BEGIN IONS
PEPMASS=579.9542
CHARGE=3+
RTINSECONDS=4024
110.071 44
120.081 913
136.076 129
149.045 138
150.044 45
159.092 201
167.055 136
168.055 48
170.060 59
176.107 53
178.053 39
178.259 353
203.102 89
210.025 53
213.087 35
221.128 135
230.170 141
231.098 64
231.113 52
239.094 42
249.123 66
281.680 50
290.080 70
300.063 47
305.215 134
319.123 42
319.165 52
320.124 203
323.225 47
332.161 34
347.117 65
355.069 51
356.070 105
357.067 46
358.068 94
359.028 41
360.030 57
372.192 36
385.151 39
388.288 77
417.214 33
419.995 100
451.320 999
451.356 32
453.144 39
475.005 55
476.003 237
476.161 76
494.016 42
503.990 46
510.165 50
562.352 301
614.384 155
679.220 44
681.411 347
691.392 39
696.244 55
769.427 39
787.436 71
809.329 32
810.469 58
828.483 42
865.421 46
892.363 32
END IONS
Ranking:
1. WC[+57.0215]EYGLTFTEK[+304.2071] [99%]
Formula: C74[13C]7H117N15[15N]2O23S | Precursor mass error: +0.2 ppm | Cleavages seen: 7 of 10 | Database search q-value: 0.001 | Taxon: Mus musculus | Stretches of unproven order: W1-C2, Y4-G5, T9-E10
Interpreted peaks:
  120.081 Imm-F
  136.076 Imm-Y
  159.092 Imm-W
  203.102 internal-TE-CO
  213.087 internal-TE-H2O
  221.128 internal-TF-CO
  231.098 internal-TE
  231.113 internal-TF-H2O
  249.123 internal-TF
  281.680 y2-H2O++
  290.080 internal-C[+57.0215]E
  305.215 cleaved tag
  319.123 a2+
  347.117 b2+
  451.320 y1+
  453.144 internal-C[+57.0215]EY
  476.161 b3+
  510.165 internal-C[+57.0215]EYG
  562.352 y2-H2O+
  681.411 y3+
  696.244 b5+
  809.329 b6+
  810.469 y4-H2O+
  828.483 y4+
  892.363 b7-H2O+

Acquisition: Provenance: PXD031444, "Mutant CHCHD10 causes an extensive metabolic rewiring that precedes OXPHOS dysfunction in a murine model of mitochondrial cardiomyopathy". Sample from Mus musculus. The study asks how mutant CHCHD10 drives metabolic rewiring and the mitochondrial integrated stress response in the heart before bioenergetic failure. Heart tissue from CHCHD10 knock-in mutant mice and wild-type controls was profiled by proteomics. The digest was prepared with trypsin. For these measurements the instrument was Orbitrap Fusion Lumos and fragmentation was done by HCD.